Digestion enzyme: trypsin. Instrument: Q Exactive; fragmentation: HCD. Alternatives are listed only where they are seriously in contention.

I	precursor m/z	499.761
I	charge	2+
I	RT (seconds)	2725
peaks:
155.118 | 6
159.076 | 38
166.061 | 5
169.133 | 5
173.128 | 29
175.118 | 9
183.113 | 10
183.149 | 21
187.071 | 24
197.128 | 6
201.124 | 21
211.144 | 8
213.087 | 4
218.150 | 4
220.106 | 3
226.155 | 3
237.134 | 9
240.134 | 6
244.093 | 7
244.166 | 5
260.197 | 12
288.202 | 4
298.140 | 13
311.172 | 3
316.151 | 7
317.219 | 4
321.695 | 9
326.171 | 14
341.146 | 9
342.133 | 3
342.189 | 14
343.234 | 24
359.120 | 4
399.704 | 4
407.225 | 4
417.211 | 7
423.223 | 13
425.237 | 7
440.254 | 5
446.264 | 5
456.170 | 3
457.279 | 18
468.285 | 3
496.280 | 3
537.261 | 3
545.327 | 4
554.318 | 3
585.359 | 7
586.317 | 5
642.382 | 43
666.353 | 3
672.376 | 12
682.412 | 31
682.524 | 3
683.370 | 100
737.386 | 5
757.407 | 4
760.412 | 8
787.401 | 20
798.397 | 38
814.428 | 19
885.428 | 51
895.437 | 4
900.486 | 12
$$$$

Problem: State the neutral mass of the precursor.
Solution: Taking the proton mass 1.00728 off the m/z and then multiplying by 2 gives 997.507 Da.

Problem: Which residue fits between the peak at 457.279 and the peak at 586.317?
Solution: Subtraction gives 129.038, which matches the residue mass of glutamate (E) (129.043).

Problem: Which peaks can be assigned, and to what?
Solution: 343.234 is y3, 457.279 is y4, 586.317 is y5, 683.370 is y6, 342.189 is y6^2, 798.397 is y7, 399.704 is y7^2, 885.428 is y8, 201.124 is b2, 316.151 is b3, 440.254 is y4-17, 666.353 is y6-17, 183.113 is b2-18, 298.140 is b3-18, 173.128 is a2, 169.133 is internal PV-28, 197.128 is internal PV, 213.087 is internal DP, 244.093 is internal EN, 311.172 is internal NPV, 341.146 is internal PEN, 456.170 is internal DPEN

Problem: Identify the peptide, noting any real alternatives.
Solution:
- LSDPENPVK - 99%

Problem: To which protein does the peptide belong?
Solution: Uncharacterized protein aq_820 (aq_820, O67001), residues 91 to 99.

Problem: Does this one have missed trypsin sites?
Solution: None present.